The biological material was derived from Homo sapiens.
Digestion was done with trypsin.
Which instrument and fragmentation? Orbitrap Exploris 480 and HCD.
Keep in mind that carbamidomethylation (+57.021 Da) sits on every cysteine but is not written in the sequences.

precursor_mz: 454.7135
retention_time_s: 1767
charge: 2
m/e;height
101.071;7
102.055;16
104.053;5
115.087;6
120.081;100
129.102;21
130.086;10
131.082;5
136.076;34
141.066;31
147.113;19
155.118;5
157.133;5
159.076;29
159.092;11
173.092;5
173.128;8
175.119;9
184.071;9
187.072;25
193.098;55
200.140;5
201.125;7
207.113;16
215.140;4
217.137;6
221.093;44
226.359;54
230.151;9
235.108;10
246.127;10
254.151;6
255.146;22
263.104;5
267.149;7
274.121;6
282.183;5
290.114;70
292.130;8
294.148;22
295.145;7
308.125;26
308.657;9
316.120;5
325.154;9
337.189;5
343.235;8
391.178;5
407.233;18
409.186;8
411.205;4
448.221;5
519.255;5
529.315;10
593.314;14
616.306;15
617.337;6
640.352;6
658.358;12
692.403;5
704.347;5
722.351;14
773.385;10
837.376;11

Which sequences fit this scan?
ADEWLM[Oxidation]K (secure)

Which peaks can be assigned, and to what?
147.113 y(1), 294.148 y(2), 407.233 y(3), 593.314 y(4), 722.351 y(5), 837.376 y(6), 187.072 b(2), 316.120 b(3), 129.102 y(1)-18, 130.086 y(1)-17, 230.151 y(2)-64, 343.235 y(3)-64, 529.315 y(4)-64, 658.358 y(5)-64, 704.347 y(5)-18, 773.385 y(6)-64, 159.076 a(2), 102.055 immonium E, 104.053 immonium M, 159.092 immonium W

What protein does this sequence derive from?
Myosin-10 (MYH10, P35580), residues 588 to 594; number of other genes with the same peptide: 1.

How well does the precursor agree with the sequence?
m/z (calc) = 454.7128; error = +1.6 ppm.

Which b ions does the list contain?
b2 and b3.

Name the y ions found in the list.
y1, y2, y3, y4, y5 and y6.